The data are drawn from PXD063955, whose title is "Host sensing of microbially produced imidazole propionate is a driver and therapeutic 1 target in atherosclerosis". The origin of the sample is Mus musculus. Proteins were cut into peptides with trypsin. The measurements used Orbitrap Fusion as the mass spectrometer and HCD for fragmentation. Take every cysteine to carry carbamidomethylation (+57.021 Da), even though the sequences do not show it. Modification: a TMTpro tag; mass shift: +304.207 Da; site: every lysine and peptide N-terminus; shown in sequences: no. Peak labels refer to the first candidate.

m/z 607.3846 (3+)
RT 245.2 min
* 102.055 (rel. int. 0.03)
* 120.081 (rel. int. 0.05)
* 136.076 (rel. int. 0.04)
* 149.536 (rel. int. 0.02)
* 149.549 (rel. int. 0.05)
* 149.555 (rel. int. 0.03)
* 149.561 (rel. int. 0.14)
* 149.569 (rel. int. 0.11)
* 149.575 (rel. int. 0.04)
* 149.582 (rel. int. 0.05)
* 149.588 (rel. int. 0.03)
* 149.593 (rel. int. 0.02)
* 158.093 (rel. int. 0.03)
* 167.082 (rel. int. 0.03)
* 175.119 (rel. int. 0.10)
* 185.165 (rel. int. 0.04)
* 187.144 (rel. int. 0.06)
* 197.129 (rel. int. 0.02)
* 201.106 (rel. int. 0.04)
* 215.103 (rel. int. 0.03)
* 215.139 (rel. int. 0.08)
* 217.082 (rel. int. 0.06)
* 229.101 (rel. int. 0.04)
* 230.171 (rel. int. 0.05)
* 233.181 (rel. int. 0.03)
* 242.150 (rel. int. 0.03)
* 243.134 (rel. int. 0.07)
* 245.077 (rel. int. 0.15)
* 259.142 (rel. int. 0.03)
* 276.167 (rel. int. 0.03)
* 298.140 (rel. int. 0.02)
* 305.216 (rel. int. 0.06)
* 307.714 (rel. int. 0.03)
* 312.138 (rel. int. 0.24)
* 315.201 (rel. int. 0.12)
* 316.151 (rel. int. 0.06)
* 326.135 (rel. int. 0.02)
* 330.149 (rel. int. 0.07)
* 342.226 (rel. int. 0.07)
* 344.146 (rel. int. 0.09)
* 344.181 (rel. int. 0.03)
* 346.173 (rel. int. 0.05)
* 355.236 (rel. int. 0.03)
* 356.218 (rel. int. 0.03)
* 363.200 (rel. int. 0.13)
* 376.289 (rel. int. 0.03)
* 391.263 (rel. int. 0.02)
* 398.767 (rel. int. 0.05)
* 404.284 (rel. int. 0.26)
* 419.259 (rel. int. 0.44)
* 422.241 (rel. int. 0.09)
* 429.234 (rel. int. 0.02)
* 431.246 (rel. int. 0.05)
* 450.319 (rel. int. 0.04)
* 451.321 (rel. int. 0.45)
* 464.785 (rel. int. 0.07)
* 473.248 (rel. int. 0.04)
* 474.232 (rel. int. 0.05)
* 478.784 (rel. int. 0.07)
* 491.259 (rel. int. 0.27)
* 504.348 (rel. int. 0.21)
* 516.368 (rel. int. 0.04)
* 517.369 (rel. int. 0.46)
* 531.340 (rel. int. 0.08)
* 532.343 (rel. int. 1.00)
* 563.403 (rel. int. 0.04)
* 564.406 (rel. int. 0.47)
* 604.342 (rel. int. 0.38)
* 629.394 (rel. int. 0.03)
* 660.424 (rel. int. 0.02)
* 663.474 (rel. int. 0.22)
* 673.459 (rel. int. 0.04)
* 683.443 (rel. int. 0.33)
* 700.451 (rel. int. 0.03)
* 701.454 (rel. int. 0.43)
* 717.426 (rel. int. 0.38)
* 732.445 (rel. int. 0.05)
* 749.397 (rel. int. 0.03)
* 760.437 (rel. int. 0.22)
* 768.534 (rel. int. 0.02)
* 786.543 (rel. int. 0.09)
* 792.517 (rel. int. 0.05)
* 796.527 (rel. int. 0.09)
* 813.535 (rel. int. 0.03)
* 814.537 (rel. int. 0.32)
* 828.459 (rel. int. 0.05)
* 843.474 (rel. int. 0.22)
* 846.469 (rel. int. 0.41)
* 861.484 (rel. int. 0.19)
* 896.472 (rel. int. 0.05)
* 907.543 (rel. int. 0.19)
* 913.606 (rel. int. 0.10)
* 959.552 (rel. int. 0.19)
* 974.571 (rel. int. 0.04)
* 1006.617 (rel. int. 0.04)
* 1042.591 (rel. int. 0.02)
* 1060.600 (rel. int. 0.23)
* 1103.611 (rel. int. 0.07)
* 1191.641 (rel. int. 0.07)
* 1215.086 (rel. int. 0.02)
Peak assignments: 451.321 = y1, 564.406 = y2, 663.474 = y3, 792.517 = y4, 907.543 = y5, 1006.617 = y6, 404.284 = b1, 517.369 = b2, 701.454 = b4, 814.537 = b5, 913.606 = b6, 683.443 = b4-H2O, 796.527 = b5-H2O, 376.289 = a1, 673.459 = a4, 786.543 = a5, 326.135 = VN(deam)E-H2O internal, 344.146 = VN(deam)E internal, 102.055 = immonium E, 305.216 = cleaved tag
Best match: VLPSIVN(deam)EVLK
Conf.: very strong
Chemical formula: C72[13C]14H148N14[15N]4O23; Theoretical neutral mass: 1819.1316 Da; Precursor error: +0.2 ppm; Source protein: Prohibitin-2 (Phb2, O35129); Residues: 132-142; Measured neutral mass: 1819.132 Da; Order taken from the database: P3-S4